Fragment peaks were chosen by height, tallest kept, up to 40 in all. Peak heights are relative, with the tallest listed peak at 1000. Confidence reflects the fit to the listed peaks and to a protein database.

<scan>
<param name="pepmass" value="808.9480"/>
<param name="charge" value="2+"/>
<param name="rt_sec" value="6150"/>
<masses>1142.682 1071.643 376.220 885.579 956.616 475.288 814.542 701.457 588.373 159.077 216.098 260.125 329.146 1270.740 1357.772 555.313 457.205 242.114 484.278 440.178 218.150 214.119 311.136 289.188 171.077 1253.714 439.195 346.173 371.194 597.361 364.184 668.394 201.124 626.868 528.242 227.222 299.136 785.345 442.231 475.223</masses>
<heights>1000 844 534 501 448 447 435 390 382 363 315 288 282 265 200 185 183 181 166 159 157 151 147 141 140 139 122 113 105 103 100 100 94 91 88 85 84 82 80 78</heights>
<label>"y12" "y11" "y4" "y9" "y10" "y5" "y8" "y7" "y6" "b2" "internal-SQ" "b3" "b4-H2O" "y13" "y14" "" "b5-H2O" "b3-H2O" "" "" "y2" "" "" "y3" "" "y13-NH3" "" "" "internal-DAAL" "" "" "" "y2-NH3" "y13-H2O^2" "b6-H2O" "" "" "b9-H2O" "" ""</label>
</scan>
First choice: TGTSQADAALLIVSAAK
Probability correct: 99%
Mods: none
Elemental formula: C69H121N19O25
Bond coverage: 14 of 16
Protein: Elongation factor 1-alpha (eef1a1l3, Q7ZWA1)
Location: 129-145
Organism: Danio rerio
Measured neutral mass: 1615.881 Da
Peptide ends: one end was not made by the enzyme

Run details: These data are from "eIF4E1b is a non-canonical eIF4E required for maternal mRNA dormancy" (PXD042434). The analysed material came from Danio rerio. Protease: trypsin. Which fragmentation method? HCD.